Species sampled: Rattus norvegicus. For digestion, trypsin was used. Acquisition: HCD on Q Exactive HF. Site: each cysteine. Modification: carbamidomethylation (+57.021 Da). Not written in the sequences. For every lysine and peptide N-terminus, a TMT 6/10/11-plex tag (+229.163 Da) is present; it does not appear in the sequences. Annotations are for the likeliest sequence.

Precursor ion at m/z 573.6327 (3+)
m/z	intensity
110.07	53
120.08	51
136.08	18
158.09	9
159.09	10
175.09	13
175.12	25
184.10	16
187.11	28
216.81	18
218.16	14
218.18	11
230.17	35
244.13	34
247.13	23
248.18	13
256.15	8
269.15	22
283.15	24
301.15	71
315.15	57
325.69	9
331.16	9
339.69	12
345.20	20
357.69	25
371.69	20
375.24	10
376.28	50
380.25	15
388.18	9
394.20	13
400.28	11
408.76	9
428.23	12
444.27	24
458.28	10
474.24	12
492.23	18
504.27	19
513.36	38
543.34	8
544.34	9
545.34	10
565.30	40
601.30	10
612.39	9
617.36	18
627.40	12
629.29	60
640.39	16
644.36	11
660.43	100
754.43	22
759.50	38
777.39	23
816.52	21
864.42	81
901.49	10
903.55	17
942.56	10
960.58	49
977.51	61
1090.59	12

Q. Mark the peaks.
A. Imm-H at 110.07, y1-NH3 at 158.09, y1 at 175.12, cleaved tag at 230.17, y4-NH3²⁺ at 244.13, b3²⁺ at 315.15, b1 at 345.20, b4²⁺ at 371.69, y3 at 375.24, b5²⁺ at 428.23, b2 at 492.23, y4 at 504.27, b3-CH4SO at 565.30, a3 at 601.30, y5 at 617.36, b3 at 629.29, y6 at 777.39, y7 at 864.42, y8 at 977.51, y9 at 1090.59

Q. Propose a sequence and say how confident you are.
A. DM(ox)HLLSCLESLR (confidence 0.99)

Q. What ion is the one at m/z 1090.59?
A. The annotation at m/z 1090.59 is y9, which stands for the last 9 residues (LLSCLESLR), charge 1+.

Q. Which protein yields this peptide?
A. Protein diaphanous homolog 1 (Diaph1, F1M775), residues 158 to 169; the same sequence is also encoded elsewhere (other genes: 1).

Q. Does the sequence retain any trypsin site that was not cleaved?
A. It has none.